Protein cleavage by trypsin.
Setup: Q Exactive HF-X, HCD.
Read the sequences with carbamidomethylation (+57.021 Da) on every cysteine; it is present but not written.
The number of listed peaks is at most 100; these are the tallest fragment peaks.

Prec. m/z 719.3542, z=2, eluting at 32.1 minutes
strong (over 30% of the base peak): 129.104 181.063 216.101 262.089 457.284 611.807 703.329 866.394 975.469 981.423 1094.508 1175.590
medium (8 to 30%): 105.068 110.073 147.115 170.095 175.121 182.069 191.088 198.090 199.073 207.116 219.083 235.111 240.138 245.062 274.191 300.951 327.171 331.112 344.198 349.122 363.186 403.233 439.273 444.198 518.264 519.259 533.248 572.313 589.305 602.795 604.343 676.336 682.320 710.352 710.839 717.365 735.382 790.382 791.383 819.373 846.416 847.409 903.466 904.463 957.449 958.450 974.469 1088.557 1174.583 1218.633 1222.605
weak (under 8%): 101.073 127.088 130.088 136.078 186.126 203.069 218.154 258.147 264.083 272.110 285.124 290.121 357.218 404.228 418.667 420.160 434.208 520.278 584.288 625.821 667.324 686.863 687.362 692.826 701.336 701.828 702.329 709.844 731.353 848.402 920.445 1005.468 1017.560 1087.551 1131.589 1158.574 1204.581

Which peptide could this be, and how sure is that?
SQKIDYPNEGMR
Posterior probability: 0.99

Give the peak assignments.
imm. Q 101.07 | imm. Y 136.08 | y1 175.12 | b2-H2O 198.09 | b2-NH3 199.07 | b2 216.10 | b3-NH3 327.17 | b3 344.20 | int(KID) 357.22 | y3 363.19 | b4-H2O 439.27 | b4 457.28 | b5 572.31 | y10(2+) 611.81 | y11-NH3(2+) 667.32 | y6 703.33 | p-H2O(2+) 710.35 | p-NH3(2+) 710.84 | b6-H2O 717.37 | b6 735.38 | y7 866.39 | y8 981.42 | y9 1094.51 | y10 1222.61

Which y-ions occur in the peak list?
y1, y3, y6, y7, y8, y9 and y10.

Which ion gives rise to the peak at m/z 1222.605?
The peak at m/z 1222.605 is assigned to y10, which represents the last 10 residues (KIDYPNEGMR), charge 1+.